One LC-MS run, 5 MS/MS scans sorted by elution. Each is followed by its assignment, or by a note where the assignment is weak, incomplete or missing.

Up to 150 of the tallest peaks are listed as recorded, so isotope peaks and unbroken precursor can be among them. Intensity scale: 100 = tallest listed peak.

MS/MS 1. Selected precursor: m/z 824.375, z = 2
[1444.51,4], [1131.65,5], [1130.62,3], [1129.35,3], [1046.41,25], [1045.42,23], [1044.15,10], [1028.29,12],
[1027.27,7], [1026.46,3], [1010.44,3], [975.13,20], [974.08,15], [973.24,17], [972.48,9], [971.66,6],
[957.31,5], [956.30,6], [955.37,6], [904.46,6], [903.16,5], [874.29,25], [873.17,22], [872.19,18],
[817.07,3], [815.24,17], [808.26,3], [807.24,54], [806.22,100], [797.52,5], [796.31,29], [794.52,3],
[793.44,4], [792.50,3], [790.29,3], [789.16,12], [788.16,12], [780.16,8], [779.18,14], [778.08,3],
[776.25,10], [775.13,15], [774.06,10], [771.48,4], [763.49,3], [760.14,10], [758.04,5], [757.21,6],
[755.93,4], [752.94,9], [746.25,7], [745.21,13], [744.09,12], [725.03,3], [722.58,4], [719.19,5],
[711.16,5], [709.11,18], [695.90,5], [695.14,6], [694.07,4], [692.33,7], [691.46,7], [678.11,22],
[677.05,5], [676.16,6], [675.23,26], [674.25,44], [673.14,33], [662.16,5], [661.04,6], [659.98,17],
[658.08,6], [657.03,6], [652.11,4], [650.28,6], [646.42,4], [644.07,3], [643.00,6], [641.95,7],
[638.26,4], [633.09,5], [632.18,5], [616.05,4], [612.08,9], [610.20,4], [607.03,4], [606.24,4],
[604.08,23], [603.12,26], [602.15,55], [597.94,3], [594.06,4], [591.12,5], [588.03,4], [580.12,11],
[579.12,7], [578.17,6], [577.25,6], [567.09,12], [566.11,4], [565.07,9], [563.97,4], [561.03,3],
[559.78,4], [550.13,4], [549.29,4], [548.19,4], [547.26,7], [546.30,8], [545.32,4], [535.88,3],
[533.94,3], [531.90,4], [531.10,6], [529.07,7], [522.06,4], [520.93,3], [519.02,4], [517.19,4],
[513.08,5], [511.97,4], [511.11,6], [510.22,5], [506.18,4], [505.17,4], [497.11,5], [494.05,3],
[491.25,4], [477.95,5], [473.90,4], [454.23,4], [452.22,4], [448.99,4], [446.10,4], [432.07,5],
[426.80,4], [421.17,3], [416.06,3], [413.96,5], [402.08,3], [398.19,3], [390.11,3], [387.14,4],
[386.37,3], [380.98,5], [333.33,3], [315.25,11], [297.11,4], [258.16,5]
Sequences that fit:
1. DGSADASAVGAAAPNTDR as its M+2 isotope - very high
Peak labels:
| m/z | ion |
|---|---|
| 446.10 | b5 |
| 505.17 | y4 |
| 565.07 | y12 2+ |
| 602.15 | y5 |
| 603.12 | y5 iso1 |
| 604.08 | b7 |
| 657.03 | b8-H2O |
| 673.14 | y6 |
| 744.09 | y7 |
| 774.06 | b9 |
| 815.24 | y8 |
| 872.19 | y9 |
| 874.29 | a11 |
| 973.24 | b12 |
| 1129.35 | y12 |

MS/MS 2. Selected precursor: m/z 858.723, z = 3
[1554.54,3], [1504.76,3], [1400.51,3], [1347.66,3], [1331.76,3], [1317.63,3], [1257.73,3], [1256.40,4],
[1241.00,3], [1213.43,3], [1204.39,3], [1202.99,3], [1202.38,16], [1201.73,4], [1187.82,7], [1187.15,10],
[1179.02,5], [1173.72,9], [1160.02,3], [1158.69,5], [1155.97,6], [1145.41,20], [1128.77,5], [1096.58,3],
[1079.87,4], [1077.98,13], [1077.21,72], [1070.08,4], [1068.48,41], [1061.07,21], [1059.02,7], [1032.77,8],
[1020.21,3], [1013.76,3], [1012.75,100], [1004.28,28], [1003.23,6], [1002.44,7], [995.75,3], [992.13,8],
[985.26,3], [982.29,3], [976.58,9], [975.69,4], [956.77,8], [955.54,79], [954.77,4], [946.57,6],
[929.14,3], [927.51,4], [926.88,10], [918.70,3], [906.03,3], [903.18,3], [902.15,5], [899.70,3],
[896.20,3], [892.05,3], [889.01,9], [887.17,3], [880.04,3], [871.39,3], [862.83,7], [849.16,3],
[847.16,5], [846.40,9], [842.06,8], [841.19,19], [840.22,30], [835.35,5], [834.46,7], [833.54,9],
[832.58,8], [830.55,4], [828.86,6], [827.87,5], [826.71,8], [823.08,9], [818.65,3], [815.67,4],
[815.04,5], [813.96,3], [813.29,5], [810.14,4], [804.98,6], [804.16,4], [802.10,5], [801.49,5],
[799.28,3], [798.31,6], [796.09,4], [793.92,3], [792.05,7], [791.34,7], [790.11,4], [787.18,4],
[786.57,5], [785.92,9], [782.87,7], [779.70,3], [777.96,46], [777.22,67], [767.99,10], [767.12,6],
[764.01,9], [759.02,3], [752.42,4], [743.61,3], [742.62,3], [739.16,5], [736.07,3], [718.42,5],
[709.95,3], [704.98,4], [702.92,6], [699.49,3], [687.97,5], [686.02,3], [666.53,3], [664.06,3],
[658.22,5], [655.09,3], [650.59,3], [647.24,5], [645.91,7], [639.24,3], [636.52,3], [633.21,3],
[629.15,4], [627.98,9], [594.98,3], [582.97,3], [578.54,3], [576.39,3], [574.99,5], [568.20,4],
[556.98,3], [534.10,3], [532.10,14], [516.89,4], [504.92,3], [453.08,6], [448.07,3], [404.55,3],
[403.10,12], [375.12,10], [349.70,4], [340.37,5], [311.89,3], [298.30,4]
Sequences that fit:
1. EAGYENGEGLPSITYSTNDAGYHK as its M+1 isotope - very high
Peak labels:
| m/z | ion |
|---|---|
| 403.10 | b4-H2O or y7 2+ |
| 532.10 | b5-H2O |
| 777.22 | y14 2+ |
| 926.88 | y17 2+ |
| 955.54 | y18 2+ |
| 1012.75 | y19 2+ |
| 1068.48 | y20-H2O 2+ or y20-NH3 2+ |
| 1077.21 | y20 2+ |
| 1145.41 | b22 2+ |
| 1187.15 | y22 2+ |
| 1317.63 | b13 |

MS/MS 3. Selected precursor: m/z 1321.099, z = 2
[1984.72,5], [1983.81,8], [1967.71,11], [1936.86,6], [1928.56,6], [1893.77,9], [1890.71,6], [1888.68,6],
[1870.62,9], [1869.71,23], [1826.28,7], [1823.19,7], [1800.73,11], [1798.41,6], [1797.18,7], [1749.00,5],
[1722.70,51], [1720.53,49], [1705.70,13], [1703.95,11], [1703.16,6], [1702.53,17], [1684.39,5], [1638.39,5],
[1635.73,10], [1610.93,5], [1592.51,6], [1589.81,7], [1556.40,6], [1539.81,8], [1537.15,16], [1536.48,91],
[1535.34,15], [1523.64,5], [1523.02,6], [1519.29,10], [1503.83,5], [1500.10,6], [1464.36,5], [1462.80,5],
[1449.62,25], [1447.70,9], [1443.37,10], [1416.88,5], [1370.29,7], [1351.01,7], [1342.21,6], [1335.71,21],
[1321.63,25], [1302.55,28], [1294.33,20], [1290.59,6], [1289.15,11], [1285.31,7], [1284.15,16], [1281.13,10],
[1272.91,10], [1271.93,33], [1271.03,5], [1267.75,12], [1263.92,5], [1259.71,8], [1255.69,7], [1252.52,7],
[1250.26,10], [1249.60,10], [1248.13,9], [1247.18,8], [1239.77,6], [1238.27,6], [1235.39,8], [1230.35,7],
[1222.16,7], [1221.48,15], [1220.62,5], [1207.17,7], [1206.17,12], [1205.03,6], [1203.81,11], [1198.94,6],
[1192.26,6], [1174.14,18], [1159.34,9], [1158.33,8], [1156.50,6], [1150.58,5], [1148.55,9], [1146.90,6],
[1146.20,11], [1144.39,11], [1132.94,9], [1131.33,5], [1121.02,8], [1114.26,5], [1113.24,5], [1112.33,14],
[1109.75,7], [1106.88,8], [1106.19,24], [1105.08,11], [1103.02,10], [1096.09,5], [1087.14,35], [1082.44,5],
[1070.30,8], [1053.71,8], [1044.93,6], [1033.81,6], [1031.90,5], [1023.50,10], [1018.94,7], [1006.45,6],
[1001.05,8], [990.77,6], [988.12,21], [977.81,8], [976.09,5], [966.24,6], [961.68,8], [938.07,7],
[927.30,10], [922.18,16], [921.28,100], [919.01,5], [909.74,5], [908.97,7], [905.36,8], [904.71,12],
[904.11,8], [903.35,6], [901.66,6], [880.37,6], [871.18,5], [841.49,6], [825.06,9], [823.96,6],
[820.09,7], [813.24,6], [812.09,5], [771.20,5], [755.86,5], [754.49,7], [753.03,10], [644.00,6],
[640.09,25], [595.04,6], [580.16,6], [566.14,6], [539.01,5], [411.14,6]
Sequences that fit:
1. YAYMDQFSVSNNN[+0.9840]GQPAITQTYK - very high
Peak labels:
| m/z | ion |
|---|---|
| 411.14 | y3 |
| 539.01 | y4 |
| 640.09 | y5 |
| 644.00 | b5 |
| 753.03 | y6 |
| 903.35 | y8-H2O |
| 921.28 | y8 |
| 922.18 | y8 iso1 |
| 988.12 | b8-H2O |
| 1087.14 | b9-H2O |
| 1105.08 | b9 |
| 1106.19 | y10 |
| 1174.14 | b10-H2O |
| 1192.26 | b10 |
| 1203.81 | y21 2+ |
| 1221.48 | y11 |
| 1335.71 | y12 |
| 1449.62 | y13 |
| 1535.34 | b13 |
| 1536.48 | y14 |
| 1592.51 | b14 |
| 1635.73 | y15 |
| 1702.53 | b15-H2O |
| 1705.70 | y16-NH3 |
| 1720.53 | b15 |
| 1722.70 | y16 |
| 1869.71 | y17 |
| 1888.68 | b17 |
| 1983.81 | b18-H2O |

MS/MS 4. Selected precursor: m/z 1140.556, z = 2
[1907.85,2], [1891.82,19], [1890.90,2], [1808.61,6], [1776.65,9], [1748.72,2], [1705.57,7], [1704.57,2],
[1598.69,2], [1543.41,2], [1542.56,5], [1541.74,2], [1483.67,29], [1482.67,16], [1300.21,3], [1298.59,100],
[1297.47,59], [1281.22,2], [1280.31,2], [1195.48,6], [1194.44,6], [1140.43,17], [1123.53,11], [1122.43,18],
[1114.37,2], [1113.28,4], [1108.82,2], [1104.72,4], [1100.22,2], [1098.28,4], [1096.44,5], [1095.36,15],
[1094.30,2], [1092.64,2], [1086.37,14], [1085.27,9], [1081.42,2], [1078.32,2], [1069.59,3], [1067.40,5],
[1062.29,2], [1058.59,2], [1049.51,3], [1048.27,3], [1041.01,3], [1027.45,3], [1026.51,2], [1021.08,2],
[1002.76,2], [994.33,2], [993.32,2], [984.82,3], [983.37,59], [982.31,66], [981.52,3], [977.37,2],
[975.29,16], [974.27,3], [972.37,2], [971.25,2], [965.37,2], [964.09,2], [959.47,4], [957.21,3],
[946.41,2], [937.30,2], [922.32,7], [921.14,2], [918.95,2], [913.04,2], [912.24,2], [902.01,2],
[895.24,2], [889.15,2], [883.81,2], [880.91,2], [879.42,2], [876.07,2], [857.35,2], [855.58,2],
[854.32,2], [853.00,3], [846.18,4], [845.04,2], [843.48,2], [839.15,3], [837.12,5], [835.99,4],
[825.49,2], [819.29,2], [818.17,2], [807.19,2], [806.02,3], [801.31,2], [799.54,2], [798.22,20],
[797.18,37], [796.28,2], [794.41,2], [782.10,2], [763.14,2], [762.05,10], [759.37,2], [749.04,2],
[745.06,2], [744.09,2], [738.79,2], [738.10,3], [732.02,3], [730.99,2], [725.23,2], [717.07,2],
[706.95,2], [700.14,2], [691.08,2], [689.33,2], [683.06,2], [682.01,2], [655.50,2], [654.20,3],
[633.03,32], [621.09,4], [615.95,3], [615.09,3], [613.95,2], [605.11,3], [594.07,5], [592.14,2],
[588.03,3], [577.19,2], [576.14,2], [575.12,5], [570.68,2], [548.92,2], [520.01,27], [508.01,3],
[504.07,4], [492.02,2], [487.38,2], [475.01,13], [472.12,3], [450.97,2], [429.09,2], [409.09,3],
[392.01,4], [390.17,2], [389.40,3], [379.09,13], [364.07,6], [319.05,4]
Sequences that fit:
1. ALMRPIDSSN[+0.9840]PDPFYADLEK - high
Peak labels:
| m/z | ion |
|---|---|
| 472.12 | b4 |
| 504.07 | y4 |
| 575.12 | y5 |
| 576.14 | y5 iso1 |
| 654.20 | a6 |
| 738.10 | y6 |
| 797.18 | b7 |
| 798.22 | b7 iso1 |
| 965.37 | y8-NH3 |
| 982.31 | y8 |
| 1086.37 | b10 |
| 1194.44 | y10 |
| 1195.48 | y10 iso1 |
| 1298.59 | b12 |
| 1483.67 | y13 |
| 1542.56 | b14 |
| 1543.41 | b14 iso1 |
| 1705.57 | b15 |
| 1776.65 | b16 |
| 1808.61 | y16 |
| 1891.82 | b17 |

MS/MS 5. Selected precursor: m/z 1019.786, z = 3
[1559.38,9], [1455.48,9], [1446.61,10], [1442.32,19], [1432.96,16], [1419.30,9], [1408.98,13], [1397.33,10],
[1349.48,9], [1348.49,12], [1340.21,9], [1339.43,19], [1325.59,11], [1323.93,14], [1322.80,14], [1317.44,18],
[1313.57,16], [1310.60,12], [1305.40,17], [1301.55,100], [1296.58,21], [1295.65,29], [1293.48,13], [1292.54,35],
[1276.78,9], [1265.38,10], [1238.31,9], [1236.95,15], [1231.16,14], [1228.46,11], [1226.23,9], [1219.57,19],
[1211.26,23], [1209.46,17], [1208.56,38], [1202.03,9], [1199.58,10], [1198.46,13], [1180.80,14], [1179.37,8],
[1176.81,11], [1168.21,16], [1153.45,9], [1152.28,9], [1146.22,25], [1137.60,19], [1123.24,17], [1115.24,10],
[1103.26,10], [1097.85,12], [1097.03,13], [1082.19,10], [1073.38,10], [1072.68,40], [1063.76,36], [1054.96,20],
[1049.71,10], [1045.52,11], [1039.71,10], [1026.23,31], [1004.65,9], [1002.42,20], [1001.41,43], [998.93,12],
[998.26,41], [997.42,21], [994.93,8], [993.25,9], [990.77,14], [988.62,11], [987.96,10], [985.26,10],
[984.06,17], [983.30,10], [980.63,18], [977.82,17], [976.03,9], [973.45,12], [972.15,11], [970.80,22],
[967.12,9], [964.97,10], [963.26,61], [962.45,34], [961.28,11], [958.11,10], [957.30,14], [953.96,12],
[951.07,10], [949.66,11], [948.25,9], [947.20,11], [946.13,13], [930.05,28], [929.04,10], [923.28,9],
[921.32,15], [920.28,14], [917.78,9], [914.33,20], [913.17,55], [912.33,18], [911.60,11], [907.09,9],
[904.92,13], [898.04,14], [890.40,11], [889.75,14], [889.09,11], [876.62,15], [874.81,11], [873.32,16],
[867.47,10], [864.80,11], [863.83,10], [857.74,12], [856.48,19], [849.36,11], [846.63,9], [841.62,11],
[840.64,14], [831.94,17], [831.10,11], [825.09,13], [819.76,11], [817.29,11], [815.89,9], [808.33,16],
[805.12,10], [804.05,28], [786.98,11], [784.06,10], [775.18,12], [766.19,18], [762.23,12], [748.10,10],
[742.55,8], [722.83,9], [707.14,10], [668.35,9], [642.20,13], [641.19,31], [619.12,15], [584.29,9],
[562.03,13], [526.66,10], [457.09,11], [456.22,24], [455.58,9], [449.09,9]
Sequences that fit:
1. GIASMHC[+125.0477]SANTDMN[+0.9840]GENTAIFFGLSGTGK - low
2. GIASMHC[+125.0477]SANTDMNGEN[+0.9840]TAIFFGLSGTGK - very low
3. GIASMHC[+125.0477]SAN[+0.9840]TDMNGENTAIFFGLSGTGK - very low
Peak labels under the best match:
| m/z | ion |
|---|---|
| 449.09 | y5 |
| 873.32 | b16 2+ or y17 2+ |
| 912.33 | b8 |
| 913.17 | y9 |
| 914.33 | y9 iso1 |
| 963.26 | y27 3+ |
| 983.30 | b9 |
| 1026.23 | y10 |
| 1072.68 | b20 2+ |
| 1198.46 | b11 or y12 |
| 1231.16 | y23 2+ |
| 1313.57 | b12 |

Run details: The protease used was trypsin. Spectra from Orbitrap Fusion Lumos, fragmentation method CID. MS2 resolution: low (0.5 m/z tolerance).